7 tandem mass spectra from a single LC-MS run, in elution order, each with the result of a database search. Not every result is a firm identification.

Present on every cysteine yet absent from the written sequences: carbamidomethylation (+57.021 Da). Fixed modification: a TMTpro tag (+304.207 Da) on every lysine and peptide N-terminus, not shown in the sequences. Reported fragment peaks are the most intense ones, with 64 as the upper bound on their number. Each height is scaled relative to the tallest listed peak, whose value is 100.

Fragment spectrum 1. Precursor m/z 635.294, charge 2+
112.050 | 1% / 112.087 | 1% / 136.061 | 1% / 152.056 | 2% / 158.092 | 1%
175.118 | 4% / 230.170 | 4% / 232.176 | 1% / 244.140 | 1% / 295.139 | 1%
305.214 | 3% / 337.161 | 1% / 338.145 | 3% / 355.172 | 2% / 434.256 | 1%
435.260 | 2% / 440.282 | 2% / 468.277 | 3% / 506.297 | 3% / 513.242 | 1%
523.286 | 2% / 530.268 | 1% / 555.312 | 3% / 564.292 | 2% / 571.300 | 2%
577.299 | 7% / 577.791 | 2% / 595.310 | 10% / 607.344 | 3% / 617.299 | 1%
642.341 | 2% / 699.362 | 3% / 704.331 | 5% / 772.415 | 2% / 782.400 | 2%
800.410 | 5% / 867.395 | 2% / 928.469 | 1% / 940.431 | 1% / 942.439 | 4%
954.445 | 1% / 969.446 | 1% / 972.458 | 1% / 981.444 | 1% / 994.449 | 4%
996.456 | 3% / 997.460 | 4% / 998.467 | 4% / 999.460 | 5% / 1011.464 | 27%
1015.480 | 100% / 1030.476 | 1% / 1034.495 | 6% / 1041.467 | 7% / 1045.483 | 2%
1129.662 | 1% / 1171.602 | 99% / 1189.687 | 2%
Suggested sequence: YSSGTQS(ph)R (probable, 90%)
Fragment ions: y(1) at 175.118, b(1) at 468.277, b(2) at 555.312, b(3) at 642.341, b(4) at 699.362, b(5) at 800.410, b(6) at 928.469, y(1)-NH3 at 158.092, y(2)-H3PO4 at 244.140, y(5)-H3PO4 at 530.268, y(6)-H3PO4 at 617.299, y(7)-H3PO4 at 704.331, b(5)-H2O at 782.400, a(1) at 440.282, a(5) at 772.415, imm R-NH3 at 112.087, cleaved tag at 305.214

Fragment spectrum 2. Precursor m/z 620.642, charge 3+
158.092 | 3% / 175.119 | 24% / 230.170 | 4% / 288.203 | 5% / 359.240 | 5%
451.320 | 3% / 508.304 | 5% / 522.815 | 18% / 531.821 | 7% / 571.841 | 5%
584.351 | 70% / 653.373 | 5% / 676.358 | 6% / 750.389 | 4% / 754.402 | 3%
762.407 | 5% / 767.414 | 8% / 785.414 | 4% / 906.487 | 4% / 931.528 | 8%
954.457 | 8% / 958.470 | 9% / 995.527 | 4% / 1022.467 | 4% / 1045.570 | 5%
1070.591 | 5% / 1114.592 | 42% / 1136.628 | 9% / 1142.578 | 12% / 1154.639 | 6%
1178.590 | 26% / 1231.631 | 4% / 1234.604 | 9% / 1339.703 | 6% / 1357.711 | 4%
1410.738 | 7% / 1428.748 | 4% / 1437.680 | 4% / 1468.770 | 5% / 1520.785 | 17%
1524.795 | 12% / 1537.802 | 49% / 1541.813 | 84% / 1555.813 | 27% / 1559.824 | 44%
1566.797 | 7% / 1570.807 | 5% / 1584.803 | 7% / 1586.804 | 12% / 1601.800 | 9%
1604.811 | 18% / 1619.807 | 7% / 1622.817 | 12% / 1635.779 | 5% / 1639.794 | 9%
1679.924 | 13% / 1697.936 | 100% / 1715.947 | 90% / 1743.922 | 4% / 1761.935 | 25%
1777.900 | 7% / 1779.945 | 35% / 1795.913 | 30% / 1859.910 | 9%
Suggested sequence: GSSM(ox)GVRNS(ph)PQALR (probable, 85%); or another sequence or form (unlikely, 15%)
Fragment ions: y(1) at 175.119, y(2) at 288.203, y(3) at 359.240, y(5) at 584.351, b(7) at 995.527, y(1)-NH3 at 158.092, y(6)-H3PO4 at 653.373, y(7)-H3PO4 at 767.414, b(5)-CH4SO at 676.358, b(7)-CH4SO at 931.528, b(8)-CH4SO at 1045.570, b(9)-H3PO4 at 1178.590, b(11)-CH4SO at 1437.680, a(3) at 508.304, precursor at 1859.910

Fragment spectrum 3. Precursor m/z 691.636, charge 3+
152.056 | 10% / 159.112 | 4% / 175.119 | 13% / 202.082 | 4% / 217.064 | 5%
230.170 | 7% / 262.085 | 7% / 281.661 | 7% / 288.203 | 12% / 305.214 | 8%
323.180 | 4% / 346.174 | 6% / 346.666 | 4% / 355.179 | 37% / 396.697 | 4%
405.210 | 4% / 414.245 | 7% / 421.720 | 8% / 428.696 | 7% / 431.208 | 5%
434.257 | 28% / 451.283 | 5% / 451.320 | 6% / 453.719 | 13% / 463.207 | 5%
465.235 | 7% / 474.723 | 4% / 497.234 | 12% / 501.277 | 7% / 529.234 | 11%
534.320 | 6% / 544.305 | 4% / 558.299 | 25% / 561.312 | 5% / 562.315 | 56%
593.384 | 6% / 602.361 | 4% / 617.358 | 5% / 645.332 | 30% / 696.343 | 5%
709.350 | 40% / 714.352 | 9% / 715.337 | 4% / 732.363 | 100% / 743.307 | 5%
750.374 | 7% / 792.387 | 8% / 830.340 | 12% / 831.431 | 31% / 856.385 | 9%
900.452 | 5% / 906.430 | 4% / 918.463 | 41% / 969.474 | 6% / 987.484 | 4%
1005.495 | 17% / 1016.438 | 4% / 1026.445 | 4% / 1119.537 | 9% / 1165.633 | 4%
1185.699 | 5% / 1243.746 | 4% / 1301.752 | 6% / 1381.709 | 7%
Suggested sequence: EQM(ox)M(ox)NSSVSSGSGS(ph)LR (probable, 85%); or EQM(ox)M(ox)NSSVSSGS(ph)GSLR (unlikely, 15%)
Same sequence; the site is what is uncertain.
Fragment ions for the leading candidate: y(1) at 175.119, y(2) at 288.203, y(7) at 743.307, y(8) at 830.340, y(10) at 1016.438, b(1) at 434.257, b(2) at 562.315, b(3) at 709.350, b(4) at 856.385, y(4)-H3PO4 at 414.245, y(5)-H3PO4 at 501.277, y(6)-H3PO4 at 558.299, y(7)-H3PO4 at 645.332, y(8)-H3PO4 at 732.363, y(9)-H3PO4 at 831.431, y(10)-H3PO4 at 918.463, y(11)-H3PO4 at 1005.495, y(12)-H3PO4 at 1119.537, b(2)-H2O at 544.305, b(4)-CH4SO at 792.387, b(5)-CH4SO at 906.430, a(2) at 534.320, internal NS at 202.082, internal M(ox)N at 262.085, cleaved tag at 305.214

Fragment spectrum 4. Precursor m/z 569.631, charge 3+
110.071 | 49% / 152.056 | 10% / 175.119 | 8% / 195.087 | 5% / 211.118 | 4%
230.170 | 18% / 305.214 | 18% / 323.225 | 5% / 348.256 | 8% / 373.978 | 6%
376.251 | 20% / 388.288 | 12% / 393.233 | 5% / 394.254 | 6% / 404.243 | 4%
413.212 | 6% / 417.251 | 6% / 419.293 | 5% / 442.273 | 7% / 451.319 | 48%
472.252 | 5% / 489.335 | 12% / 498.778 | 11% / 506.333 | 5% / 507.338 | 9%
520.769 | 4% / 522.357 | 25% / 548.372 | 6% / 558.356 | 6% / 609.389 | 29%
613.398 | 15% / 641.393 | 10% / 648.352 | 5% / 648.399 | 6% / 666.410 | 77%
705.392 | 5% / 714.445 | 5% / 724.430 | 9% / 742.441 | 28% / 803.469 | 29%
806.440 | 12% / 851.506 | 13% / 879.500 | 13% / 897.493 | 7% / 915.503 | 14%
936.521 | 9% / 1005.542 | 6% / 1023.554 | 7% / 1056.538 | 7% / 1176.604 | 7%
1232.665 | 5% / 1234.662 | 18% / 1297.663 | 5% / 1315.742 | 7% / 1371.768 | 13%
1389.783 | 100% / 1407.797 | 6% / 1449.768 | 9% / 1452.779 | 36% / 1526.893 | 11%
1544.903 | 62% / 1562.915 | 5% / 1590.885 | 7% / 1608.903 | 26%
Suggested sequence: ALS(ph)M(ox)THGSAK (probable, 90%); or ALSM(ox)T(ph)HGSAK (unlikely, 10%)
Same sequence; the site is what is uncertain.
Fragment ions for the leading candidate: y(1) at 451.319, y(2) at 522.357, y(3) at 609.389, y(4) at 666.410, y(5) at 803.469, b(1) at 376.251, b(2) at 489.335, y(4)-H2O at 648.399, y(5)-H2O^2 at 393.233, b(3)-H3PO4 at 558.356, b(4)-H3PO4 at 705.392, b(5)-H3PO4 at 806.440, b(6)-H3PO4^2 at 472.252, a(1) at 348.256, imm H at 110.071, cleaved tag at 305.214

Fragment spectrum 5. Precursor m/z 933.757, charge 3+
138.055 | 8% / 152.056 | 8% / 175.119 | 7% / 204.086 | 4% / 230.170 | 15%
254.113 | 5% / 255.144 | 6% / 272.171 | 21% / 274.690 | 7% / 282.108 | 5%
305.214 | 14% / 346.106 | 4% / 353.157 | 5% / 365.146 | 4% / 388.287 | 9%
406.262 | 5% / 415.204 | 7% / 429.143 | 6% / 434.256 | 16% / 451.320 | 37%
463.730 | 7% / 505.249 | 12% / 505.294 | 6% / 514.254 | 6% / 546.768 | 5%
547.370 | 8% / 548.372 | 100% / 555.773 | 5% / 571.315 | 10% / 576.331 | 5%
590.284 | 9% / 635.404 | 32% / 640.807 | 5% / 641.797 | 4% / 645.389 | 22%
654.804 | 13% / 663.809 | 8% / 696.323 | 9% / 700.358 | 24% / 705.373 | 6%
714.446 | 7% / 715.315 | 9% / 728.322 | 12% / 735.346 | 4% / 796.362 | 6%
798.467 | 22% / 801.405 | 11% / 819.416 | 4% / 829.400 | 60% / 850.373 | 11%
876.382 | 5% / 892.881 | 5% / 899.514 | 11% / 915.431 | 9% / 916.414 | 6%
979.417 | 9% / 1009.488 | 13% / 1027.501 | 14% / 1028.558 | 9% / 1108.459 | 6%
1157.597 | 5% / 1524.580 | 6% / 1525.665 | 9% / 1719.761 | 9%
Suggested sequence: EHEEPTT(ph)SEM(ox)AEETYSPK (likely, 70%); or EHEEPTTS(ph)EM(ox)AEETYSPK (unlikely, 20%); or EHEEPT(ph)TSEM(ox)AEETYSPK (unlikely, 5%)
Same sequence; the site is what is uncertain.
Fragment ions for the leading candidate: y(1) at 451.320, y(2) at 548.372, y(2)^2 at 274.690, y(3) at 635.404, y(4) at 798.467, y(5) at 899.514, y(6) at 1028.558, y(7) at 1157.597, b(1) at 434.256, b(2) at 571.315, b(3) at 700.358, b(4) at 829.400, b(4)^2 at 415.204, b(5)^2 at 463.730, b(6) at 1027.501, b(6)^2 at 514.254, b(6)-H2O at 1009.488, b(6)-H2O^2 at 505.249, b(7)-H3PO4^2 at 555.773, b(9)-H3PO4^2 at 663.809, a(1) at 406.262, a(4) at 801.405, cleaved tag at 305.214

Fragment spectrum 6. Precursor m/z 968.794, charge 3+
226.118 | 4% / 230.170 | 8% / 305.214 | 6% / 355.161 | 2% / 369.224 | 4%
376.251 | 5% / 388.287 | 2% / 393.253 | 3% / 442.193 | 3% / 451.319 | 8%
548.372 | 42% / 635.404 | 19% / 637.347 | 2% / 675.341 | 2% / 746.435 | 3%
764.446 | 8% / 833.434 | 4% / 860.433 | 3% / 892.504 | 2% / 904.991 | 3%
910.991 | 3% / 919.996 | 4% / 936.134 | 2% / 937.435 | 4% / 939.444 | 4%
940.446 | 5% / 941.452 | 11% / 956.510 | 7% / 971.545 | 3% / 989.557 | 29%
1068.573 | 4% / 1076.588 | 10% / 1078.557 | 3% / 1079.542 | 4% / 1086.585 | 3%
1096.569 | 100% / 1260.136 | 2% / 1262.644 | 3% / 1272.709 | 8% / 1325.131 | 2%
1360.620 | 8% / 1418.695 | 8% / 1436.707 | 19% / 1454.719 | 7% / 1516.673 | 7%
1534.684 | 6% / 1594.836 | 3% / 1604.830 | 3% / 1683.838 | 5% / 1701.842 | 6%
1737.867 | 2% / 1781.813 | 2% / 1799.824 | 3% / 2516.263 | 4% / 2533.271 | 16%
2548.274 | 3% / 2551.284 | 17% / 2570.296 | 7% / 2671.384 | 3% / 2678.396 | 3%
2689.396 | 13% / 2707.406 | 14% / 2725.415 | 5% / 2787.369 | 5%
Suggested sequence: ASSSYRGT(ph)PSSS(ph)PVSPQESPK (possible, 45%); or ASSSYRGT(ph)PS(ph)SSPVSPQESPK (possible, 40%); or ASSSYRGT(ph)PSS(ph)SPVSPQESPK (unlikely, 5%); or ASSSYRGTPS(ph)SS(ph)PVSPQESPK (unlikely, 5%)
Same sequence; the site is what is uncertain.
Fragment ions for the leading candidate: y(1) at 451.319, y(2) at 548.372, y(3) at 635.404, y(4) at 764.446, y(5) at 892.504, y(6) at 989.557, y(7) at 1076.588, y(9) at 1272.709, b(1) at 376.251, b(4) at 637.347, b(6) at 956.510, y(4)-H2O at 746.435, y(6)-H2O at 971.545, b(8)-H3PO4 at 1096.569, b(10)-H2O at 1360.620, b(12)-H3PO4 at 1534.684, precursor-H3PO4^3 at 936.134, internal PQ at 226.118, internal PQE at 355.161, internal SPQE at 442.193, cleaved tag at 305.214

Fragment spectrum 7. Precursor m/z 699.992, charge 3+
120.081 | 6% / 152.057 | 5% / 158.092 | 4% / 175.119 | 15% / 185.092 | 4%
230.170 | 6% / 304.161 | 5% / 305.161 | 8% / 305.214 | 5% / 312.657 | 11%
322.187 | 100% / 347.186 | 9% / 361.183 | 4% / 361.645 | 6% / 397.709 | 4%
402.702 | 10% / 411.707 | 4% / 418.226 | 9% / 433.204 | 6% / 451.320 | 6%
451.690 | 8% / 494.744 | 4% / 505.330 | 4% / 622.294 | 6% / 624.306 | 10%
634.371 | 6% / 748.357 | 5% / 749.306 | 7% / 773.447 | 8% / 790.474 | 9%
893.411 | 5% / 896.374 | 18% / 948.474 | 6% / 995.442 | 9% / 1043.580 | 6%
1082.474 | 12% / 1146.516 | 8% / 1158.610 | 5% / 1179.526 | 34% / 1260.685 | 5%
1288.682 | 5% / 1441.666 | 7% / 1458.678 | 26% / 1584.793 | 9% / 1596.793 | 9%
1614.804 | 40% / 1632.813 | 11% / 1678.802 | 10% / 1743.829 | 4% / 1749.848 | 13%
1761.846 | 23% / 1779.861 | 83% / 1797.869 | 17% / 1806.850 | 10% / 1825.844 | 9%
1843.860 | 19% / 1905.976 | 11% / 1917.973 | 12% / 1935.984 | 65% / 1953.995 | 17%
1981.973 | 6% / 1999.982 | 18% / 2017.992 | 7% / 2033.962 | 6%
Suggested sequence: SLERPSS(ph)SASM(ox)AGDFR (unlikely, 30%); or SLERPSSSAS(ph)M(ox)AGDFR (unlikely, 25%); or SLERPSSS(ph)ASM(ox)AGDFR (unlikely, 20%); or SLERPS(ph)SSASM(ox)AGDFR (unlikely, 15%)
Same sequence; the site is what is uncertain.
Fragment ions for the leading candidate: y(1) at 175.119, y(2) at 322.187, b(2) at 505.330, b(3) at 634.371, b(4) at 790.474, y(1)-NH3 at 158.092, y(2)-NH3 at 305.161, y(9)-CH4SO at 893.411, b(4)-NH3 at 773.447, b(7)-H3PO4 at 1043.580, b(10)-H3PO4 at 1288.682, b(14)-H3PO4 at 1678.802, imm F at 120.081, cleaved tag at 305.214

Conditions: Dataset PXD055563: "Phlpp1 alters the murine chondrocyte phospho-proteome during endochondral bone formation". The sample derives from Mus musculus. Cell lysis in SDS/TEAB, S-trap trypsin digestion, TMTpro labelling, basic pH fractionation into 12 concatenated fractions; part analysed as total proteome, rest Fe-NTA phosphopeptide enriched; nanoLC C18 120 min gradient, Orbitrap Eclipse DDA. Sample details: material: chondrocytes; extract: phosphopeptide enriched (Fe-NTA); fraction: 03. Enzyme: trypsin.